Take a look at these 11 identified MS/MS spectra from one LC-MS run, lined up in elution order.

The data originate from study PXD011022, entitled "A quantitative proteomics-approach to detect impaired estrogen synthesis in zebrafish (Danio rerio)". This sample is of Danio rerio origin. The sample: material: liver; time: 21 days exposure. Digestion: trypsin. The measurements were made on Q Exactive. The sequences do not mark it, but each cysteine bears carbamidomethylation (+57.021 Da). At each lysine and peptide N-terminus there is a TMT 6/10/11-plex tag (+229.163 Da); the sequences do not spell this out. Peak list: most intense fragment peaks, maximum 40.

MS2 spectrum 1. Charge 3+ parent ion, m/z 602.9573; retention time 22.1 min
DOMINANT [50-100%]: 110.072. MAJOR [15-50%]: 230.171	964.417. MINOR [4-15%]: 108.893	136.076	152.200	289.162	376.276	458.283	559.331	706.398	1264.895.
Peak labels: 289.162 y_2, 964.417 y_8, 458.283 b_2, 559.331 b_3, 706.398 b_4, 110.072 imm(H), 230.171 intact tag
Best hit: DLTFHGEMQTENR
P(correct): 90%
Bond coverage: 5 of 12; Observed mass: 1805.850 Da

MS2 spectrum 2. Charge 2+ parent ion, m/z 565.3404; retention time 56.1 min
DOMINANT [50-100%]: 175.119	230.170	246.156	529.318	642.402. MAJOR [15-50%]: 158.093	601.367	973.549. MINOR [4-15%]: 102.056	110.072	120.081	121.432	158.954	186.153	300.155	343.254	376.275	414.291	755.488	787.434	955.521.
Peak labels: 175.119 y_1, 246.156 y_2, 601.367 y_5, 787.434 y_7, 343.254 b_1, 414.291 b_2, 529.318 b_3, 642.402 b_4, 755.488 b_5, 158.093 y_1-NH3, 300.155 internal ADL, 102.056 imm(E), 230.170 intact tag
Best hit: LADLIEAR
P(correct): 99%
Bond coverage: 7 of 7; Observed mass: 1128.666 Da

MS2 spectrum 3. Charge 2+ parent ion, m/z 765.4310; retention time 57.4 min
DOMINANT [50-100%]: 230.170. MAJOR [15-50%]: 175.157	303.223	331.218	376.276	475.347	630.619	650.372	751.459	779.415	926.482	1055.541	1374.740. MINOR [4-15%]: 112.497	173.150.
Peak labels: 376.276 y_1, 475.347 y_2, 751.459 y_4, 331.218 b_1, 650.372 b_4, 779.415 b_5, 926.482 b_6, 303.223 a_1, 230.170 intact tag
Best hit: TFTAEFEVK
P(correct): 99%
Bond coverage: 6 of 8; Observed mass: 1528.847 Da

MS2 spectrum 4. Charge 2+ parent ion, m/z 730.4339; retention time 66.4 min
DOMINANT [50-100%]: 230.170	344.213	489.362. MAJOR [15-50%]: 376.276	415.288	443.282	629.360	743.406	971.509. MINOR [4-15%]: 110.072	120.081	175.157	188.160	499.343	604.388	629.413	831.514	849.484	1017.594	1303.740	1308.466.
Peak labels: 376.276 y_1, 489.362 y_2, 604.388 y_3, 831.514 y_5, 1017.594 y_6, 344.213 b_1, 443.282 b_2, 629.360 b_3, 743.406 b_4, 971.509 b_6, 415.288 a_2, 230.170 intact tag
Best hit: NVWNIDLK
P(correct): 99%
Bond coverage: 7 of 7; Observed mass: 1458.853 Da

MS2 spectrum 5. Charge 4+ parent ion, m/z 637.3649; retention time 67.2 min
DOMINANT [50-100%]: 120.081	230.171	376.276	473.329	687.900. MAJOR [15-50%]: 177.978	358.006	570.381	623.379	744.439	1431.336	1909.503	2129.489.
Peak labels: 376.276 y_1, 473.329 y_2, 570.381 y_3, 623.379 b_7++, 687.900 b_8++, 744.439 b_9++, 120.081 imm(F), 230.171 intact tag
Best hit: TLTVKEDEIFPMNPPK
P(correct): 90%
Bond coverage: 6 of 15; Observed mass: 2545.430 Da

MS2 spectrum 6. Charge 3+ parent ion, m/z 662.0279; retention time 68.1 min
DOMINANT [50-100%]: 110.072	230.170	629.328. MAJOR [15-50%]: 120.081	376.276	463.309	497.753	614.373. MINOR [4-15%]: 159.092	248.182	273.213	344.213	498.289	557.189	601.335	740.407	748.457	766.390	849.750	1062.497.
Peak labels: 376.276 y_1, 463.309 y_2, 748.457 y_4, 344.213 b_1, 498.289 b_3, 629.328 b_4, 766.390 b_5, 497.753 b_7++, 601.335 y_8-NH3++, 110.072 imm(H), 159.092 imm(W), 230.170 intact tag
Best hit: NPGMHLDLEWVSK
P(correct): 99%
Bond coverage: 8 of 12; Observed mass: 1983.062 Da

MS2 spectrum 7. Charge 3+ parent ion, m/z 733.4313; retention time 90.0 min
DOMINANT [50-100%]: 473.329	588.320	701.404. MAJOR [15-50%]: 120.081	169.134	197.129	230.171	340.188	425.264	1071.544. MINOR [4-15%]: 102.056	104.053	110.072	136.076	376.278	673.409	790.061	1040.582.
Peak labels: 376.278 y_1, 473.329 y_2, 588.320 b_3, 701.404 b_4, 1040.582 b_7, 673.409 a_4, 169.134 internal PV-CO, 197.129 internal PV, 340.188 internal PLE, 102.056 imm(E), 120.081 imm(F), 230.171 intact tag
Best hit: ETQIPLELTPVFQPK
P(correct): 90%
Bond coverage: 5 of 14; Observed mass: 2197.272 Da

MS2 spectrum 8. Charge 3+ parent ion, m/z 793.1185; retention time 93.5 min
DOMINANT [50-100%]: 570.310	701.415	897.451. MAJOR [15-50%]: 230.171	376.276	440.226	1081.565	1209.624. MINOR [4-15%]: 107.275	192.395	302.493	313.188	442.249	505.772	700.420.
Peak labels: 376.276 y_1, 701.415 y_4, 442.249 b_2, 570.310 b_3, 897.451 b_6, 1081.565 b_8, 1209.624 b_9, 313.188 internal LAQ, 230.171 intact tag
Best hit: DPQPTELAQLVAALPNNK
P(correct): 90%
Bond coverage: 7 of 17; Observed mass: 2376.334 Da

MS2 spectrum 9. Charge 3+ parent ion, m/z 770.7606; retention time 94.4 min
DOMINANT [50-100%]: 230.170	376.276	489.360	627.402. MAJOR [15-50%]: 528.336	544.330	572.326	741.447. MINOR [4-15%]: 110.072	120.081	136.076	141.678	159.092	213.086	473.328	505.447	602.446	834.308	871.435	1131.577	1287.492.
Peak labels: 376.276 y_1, 489.360 y_2, 602.446 y_3, 528.336 b_3, 627.402 b_4, 741.447 b_5, 1131.577 b_8, 136.076 imm(Y), 230.170 intact tag
Best hit: NALVNCTELVSYDLIK
P(correct): 90%
Bond coverage: 7 of 15; Observed mass: 2309.260 Da

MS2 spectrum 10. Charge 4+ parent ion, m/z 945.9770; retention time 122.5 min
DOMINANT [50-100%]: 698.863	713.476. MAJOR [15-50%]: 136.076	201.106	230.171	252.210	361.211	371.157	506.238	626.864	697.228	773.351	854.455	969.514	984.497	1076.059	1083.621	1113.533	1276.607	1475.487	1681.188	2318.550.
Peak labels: 506.238 y_4, 984.497 y_8, 1113.533 y_9, 1276.607 y_10, 361.211 b_1, 698.863 b_8++, 854.455 b_11++, 1076.059 b_16++, 136.076 imm(Y), 230.171 intact tag
Best hit: MYPTDDSKPLTAGTVDQLLYEVIHEAMER
P(correct): 90%
Bond coverage: 8 of 28; Observed mass: 3779.879 Da

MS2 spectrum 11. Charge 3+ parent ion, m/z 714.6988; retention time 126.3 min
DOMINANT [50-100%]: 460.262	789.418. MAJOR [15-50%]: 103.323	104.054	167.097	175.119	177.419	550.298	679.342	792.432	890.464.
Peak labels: 175.119 y_1, 550.298 y_4, 679.342 y_5, 792.432 y_6, 460.262 b_2, 789.418 b_5, 890.464 b_6, 104.054 imm(M)
Best hit: TEISETIDTMIEEVFR
P(correct): 90%
Bond coverage: 7 of 15; Observed mass: 2141.075 Da